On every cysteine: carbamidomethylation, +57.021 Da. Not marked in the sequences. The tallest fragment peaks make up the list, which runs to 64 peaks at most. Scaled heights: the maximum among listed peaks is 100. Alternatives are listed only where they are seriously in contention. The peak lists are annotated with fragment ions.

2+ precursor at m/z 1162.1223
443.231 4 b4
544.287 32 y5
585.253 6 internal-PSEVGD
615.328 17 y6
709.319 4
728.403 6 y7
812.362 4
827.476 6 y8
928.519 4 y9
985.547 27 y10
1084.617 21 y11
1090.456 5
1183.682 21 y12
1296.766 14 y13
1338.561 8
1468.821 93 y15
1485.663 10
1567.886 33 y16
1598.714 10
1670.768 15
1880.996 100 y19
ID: TNLNPSEVGDIVVGTVLAPGSQR
Estimated probability: 0.99
PTMs: none | Calculated mass: 2322.2179 Da | Precursor mass error: +5.2 ppm | Cleavages seen: 12 of 22 | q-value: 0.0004

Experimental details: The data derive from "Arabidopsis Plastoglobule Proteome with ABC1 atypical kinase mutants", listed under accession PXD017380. In terms of species, the sample is from Arabidopsis thaliana. Recorded for this sample: strain: Col-0; time: 2.5 weeks growth; medium: soil, 16 hour photoperiod. Protease: trypsin. The experiment used Q Exactive as its mass spectrometer.